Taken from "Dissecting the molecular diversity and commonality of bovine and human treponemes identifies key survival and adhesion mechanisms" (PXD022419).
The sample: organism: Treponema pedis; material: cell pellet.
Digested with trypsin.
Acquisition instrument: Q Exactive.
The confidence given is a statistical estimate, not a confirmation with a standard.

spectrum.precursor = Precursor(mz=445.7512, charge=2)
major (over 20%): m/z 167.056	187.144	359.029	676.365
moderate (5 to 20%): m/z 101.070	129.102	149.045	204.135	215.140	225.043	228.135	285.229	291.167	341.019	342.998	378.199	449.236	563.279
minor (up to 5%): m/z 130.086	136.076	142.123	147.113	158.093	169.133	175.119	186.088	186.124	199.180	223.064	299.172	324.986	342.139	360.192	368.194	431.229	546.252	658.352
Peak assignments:
  187.144 a2
  676.365 y7
  563.279 y6
  215.140 b2
  291.167 y3
  378.199 y4
  449.236 y5
  129.102 y1-H2O
  228.135 internal LN
  204.135 y2
  147.113 y1
  130.086 y1-NH3
  546.252 y6-NH3
  186.088 internal NA
  299.172 internal LNA
  158.093 internal NA-CO
  186.124 y2-H2O
  658.352 y7-H2O
  431.229 y5-H2O
  360.192 y4-H2O
Interpretation: TLLNASSGK (confidence 99%)
Chemical formula: C37H67N11O14
Theoretical neutral mass: 889.4869 Da
Intensity explained: 55%
From protein: RNA-binding protein KhpA (khpA, S6A223)
Location: 58-66
Precursor neutral mass: 889.488 Da